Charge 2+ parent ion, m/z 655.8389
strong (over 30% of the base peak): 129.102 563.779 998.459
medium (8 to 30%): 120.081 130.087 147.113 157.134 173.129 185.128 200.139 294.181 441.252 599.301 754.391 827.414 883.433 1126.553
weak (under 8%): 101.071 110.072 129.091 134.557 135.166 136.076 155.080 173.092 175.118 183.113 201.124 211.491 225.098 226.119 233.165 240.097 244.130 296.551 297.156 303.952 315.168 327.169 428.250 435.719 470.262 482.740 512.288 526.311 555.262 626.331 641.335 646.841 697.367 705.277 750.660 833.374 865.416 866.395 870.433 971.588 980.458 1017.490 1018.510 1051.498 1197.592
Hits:
  IAKDEGANAFFK | firm, 99%
PTMs: none | Chemical formula: C60H91N15O18 | Precursor mass error: -2.6 ppm | Explained intensity: 75% | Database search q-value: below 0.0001 | Protein match: ADP/ATP translocase 1 (Slc25a4, P48962) | Protein positions: 261-272 | Measured neutral mass: 1309.663 Da
Fragment ions:
mz,ion
147.113,y1+
294.181,y2+
441.252,y3+
512.288,y4+
626.331,y5+
697.367,y6+
754.391,y7+
883.433,y8+
998.459,y9+
1126.553,y10+
563.779,y10++
1197.592,y11+
599.301,y11++
185.128,b2+
428.250,b4+
870.433,b9+
435.719,b9++
129.102,y1-H2O+
130.087,y1-NH3+
865.416,y8-H2O+
555.262,y10-NH3++
157.134,a2+
646.841,prec-H2O++
200.139,internal AK
244.130,internal KD
315.168,internal AKD
120.081,immonium F

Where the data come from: Biological source: Mus musculus. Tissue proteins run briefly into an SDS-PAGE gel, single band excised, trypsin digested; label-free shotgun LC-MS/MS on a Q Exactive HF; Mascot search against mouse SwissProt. Enzyme used for proteolysis: trypsin. The mass spectrometer used was Q Exactive HF, with HCD as the fragmentation method.